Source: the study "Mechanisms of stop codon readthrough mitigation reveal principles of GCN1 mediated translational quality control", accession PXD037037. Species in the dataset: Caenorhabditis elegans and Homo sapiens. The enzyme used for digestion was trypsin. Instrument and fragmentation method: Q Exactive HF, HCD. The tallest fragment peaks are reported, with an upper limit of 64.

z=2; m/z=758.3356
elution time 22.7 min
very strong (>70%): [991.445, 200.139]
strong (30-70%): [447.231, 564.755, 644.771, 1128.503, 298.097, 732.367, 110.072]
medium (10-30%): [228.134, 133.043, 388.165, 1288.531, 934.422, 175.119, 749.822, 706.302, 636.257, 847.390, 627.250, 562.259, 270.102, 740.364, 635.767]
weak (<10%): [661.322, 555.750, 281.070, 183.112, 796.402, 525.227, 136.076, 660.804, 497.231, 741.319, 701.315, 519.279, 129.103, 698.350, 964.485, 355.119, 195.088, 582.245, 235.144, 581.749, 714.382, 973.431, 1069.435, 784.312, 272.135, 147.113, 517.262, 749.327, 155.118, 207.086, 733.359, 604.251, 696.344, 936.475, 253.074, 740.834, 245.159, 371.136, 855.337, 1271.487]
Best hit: NIC[+57.0215]HGSDAVDSANR, probability 99%
Modified residues: carbamidomethylation on C3 | Elemental formula: C58H94N22O24S | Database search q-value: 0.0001 | From protein: Nucleoside diphosphate kinase (ndk-1, Q93576) | Observed mass: 1514.657 Da | Stretches of unproven order: S11-N13
Peak assignments: 991.445 (y10); 200.139 (a2); 447.231 (y4); 564.755 (y11²⁺); 644.771 (y12²⁺); 1128.503 (y11); 298.097 (int C[+57.0215]H); 732.367 (y7); 110.072 (imm. H); 228.134 (b2); 133.043 (imm. C(cam)); 388.165 (b3); 1288.531 (y12); 934.422 (y9); 175.119 (y1); 749.822 (parent-NH3²⁺); 636.257 (y12-NH3²⁺); 847.390 (y8); 562.259 (y5); 270.102 (int C[+57.0215]H-CO); 635.767 (y12-H2O²⁺); 661.322 (y6); 555.750 (y11-H2O²⁺); 525.227 (b4); 497.231 (a4); 701.315 (y13²⁺); 355.119 (int C[+57.0215]HG); 195.088 (int HG); 582.245 (b5); 973.431 (y10-H2O); 1069.435 (b10); 784.312 (b7); 272.135 (y2-NH3); 749.327 (parent-H2O²⁺); 371.136 (b3-NH3); 855.337 (b8)